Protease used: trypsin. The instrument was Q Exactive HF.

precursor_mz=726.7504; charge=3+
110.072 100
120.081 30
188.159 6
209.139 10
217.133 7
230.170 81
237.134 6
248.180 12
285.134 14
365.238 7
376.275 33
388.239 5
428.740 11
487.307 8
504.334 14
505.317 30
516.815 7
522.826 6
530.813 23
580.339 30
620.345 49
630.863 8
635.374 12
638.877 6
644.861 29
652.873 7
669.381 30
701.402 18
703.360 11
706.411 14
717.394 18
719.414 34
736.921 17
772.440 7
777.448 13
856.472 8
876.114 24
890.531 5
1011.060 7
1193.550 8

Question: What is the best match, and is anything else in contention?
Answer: (tmt)-SK(tmt)QLEDELAAMQK(tmt)
Confidence: confident

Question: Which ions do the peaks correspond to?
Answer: intact tag (230.170); y1 (376.275); y2-NH3 (487.307); y2 (504.334); b5++ (522.826); b6++ (580.339); y3 (635.374); b7++ (644.861); b8++ (701.402); y4 (706.411); b9++ (736.921); b10++ (772.440); y5 (777.448); y6 (890.531)

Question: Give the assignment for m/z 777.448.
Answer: The identity of the m/z 777.448 peak is y5: the last 5 residues (AAMQK), charge 1+.

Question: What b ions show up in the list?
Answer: b5, b6, b7, b8, b9 and b10.

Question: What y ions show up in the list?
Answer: y1, y2, y3, y4, y5 and y6.

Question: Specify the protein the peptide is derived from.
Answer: Nucleoporin 210 like (TPM3, A0A5F5PGV6), residues 37 to 49.